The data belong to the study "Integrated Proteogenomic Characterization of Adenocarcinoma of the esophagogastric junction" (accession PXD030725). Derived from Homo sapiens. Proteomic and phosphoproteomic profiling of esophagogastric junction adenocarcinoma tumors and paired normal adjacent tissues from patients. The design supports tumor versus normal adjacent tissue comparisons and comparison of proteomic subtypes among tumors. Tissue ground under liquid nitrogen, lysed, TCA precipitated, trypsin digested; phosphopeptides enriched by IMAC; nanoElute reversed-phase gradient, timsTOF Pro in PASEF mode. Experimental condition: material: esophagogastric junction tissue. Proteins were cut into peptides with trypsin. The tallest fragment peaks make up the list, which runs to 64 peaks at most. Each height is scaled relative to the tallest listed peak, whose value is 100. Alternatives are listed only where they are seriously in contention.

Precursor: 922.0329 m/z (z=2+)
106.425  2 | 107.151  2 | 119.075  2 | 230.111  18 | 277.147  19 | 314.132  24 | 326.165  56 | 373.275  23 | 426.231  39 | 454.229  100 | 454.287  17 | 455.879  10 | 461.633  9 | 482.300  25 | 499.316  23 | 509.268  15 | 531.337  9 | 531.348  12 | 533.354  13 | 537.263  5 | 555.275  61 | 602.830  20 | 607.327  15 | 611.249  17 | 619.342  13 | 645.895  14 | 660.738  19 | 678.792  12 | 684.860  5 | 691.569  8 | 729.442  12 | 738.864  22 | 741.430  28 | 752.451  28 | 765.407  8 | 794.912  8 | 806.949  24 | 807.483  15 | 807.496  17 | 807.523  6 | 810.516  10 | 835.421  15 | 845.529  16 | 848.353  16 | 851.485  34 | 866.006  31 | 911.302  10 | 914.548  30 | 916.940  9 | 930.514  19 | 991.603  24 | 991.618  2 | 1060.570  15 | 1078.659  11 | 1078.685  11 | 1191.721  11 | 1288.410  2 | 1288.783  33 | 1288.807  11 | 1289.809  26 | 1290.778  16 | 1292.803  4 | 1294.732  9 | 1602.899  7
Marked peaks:
- y3, 373.28
- y5, 531.35
- y7, 807.50
- y9, 991.62
- y10, 1078.66
- y11, 1191.72
- y12, 1288.78
- b3, 326.17
- b4, 454.23
- b5, 555.28
- b7, 765.41
- b5-H2O, 537.26
- b8-NH3, 835.42
- a4, 426.23
Peptide candidates:
1. [+26.0157]-VAEQTPLSALYLASLIK - 90%
Modifications: an acetaldehyde adduct on the N-terminus
Share of listed intensity explained: 34%
Cleavages seen: 9 of 16
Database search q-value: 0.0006
From protein: Aldehyde dehydrogenase X, mitochondrial (ALDH1B1, P30837)
Protein positions: 210-226
Neutral mass: 1842.051 Da
Order not shown by the fragments: V1-E3, A9-L10, Y11-L12, A13-S14, L15-K17